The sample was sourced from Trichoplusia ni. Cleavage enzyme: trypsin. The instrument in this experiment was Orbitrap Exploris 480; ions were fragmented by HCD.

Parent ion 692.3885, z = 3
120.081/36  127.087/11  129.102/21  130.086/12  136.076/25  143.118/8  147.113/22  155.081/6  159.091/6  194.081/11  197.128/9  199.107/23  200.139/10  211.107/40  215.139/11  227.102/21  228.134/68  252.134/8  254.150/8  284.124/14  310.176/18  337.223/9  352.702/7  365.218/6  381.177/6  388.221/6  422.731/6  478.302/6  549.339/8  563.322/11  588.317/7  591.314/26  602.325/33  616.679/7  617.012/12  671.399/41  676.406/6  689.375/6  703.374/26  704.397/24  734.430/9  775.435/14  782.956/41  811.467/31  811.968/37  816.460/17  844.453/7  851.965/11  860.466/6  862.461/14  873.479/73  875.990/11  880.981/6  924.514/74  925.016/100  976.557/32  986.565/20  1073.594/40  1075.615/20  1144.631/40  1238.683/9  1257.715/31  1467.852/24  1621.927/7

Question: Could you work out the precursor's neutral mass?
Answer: 2074.144 Da, i.e. (m/z − 1.00728) × 3.

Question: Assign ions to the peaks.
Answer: {"147.113": "y1 +K", "602.325": "y5", "703.374": "y6 +T", "816.460": "y7 +L", "873.479": "y8 +G", "986.565": "y9 +L", "1073.594": "y10 +S", "1144.631": "y11 +A", "1257.715": "y12 +L", "1467.852": "y14 +PI", "734.430": "y14^2+", "782.956": "y15^2+ +P", "1621.927": "y16 +G", "811.467": "y16^2+", "875.990": "y17^2+ +E", "924.514": "y18^2+ +P", "616.679": "y18^3+", "228.134": "b2 +VQ", "129.102": "y1-H2O", "130.086": "y1-NH3", "211.107": "b2-NH3", "200.139": "a2", "127.087": "int. GP-CO", "155.081": "int. GP", "197.128": "int. LT-H2O", "199.107": "int. TP", "215.139": "int. LT", "227.102": "int. PE", "252.134": "int. GPP", "284.124": "int. PEG", "365.218": "int. GPPI", "381.177": "int. PEGP", "591.314": "int. PEGPPI", "617.012": "y18^3+ M+1", "811.968": "y16^2+ M+1", "925.016": "y18^2+ M+1"}

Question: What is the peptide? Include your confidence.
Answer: VQPEGPPILASLGLTPRSDK
Confidence: confident, 99%
Could also be: n/a